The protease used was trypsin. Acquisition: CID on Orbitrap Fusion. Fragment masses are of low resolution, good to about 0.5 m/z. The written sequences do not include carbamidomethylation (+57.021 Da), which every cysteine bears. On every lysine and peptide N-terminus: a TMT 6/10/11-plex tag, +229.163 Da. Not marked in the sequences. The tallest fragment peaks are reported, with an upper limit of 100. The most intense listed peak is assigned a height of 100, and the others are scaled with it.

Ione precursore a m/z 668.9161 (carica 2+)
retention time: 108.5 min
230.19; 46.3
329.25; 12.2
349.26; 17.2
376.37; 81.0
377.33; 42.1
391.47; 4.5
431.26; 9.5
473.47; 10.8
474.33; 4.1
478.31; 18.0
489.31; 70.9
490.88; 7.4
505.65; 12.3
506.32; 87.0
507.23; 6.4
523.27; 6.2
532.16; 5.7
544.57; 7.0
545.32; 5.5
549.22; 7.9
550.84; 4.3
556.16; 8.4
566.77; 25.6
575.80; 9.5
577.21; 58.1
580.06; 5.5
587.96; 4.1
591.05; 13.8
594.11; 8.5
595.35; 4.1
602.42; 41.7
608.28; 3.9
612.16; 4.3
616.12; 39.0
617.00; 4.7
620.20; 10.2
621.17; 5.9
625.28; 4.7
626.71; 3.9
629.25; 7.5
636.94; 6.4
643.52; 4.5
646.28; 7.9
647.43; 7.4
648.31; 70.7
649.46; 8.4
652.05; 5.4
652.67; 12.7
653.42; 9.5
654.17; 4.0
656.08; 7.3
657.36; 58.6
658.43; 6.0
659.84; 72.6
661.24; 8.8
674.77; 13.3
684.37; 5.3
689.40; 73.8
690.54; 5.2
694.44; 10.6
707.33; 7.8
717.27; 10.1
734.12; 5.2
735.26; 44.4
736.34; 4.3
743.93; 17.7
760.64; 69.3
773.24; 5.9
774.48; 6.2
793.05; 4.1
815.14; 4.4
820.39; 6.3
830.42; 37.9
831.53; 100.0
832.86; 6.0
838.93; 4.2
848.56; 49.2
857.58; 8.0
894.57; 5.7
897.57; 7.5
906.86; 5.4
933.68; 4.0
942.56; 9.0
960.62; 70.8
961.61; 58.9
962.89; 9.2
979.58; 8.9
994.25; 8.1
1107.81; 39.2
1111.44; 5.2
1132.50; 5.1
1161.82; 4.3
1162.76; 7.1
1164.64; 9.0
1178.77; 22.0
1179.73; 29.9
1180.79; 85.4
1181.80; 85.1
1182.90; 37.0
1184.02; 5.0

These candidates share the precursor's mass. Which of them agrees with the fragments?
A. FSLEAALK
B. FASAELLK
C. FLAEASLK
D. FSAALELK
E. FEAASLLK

Final answer: E, FEAASLLK. b and y ions with a match: 8 for A, 8 for B, 8 for C, 6 for D and 14 for E.

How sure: 0.99
Assigned peaks:
* 349.26 = a1
* 376.37 = y1
* 478.31 = a2
* 489.31 = y2
* 506.32 = b2
* 507.23 = b2 iso1
* 549.22 = a3
* 577.21 = b3
* 602.42 = y3
* 648.31 = b4
* 649.46 = b4 iso1
* 659.84 = parent-H2O 2+
* 689.40 = y4
* 690.54 = y4 iso1
* 717.27 = b5-H2O
* 735.26 = b5
* 736.34 = b5 iso1
* 760.64 = y5
* 830.42 = b6-H2O
* 831.53 = y6
* 848.56 = b6
* 942.56 = y7-H2O
* 960.62 = y7